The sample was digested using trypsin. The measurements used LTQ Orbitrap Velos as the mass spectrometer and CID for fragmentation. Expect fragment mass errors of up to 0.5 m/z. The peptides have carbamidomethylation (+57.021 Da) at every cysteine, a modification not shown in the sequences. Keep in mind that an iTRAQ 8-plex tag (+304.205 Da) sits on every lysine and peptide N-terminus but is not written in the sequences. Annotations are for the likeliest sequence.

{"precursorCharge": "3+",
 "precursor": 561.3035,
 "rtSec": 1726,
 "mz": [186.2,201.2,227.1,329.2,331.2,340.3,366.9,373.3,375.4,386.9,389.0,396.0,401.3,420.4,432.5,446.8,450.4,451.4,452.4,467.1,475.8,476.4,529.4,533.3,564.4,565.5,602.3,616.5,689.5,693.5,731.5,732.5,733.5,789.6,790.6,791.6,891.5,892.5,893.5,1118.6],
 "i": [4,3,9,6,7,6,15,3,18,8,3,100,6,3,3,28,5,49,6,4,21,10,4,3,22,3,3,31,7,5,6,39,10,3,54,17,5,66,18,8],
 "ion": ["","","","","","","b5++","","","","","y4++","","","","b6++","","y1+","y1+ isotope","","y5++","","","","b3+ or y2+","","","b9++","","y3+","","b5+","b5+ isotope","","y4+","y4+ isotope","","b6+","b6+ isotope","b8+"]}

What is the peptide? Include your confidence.
SGDPACPEIK, 99%

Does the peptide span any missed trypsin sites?
None were missed.

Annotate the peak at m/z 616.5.
The m/z 616.5 peak is b9++, meaning the first 9 residues (SGDPACPEI), charge 2+.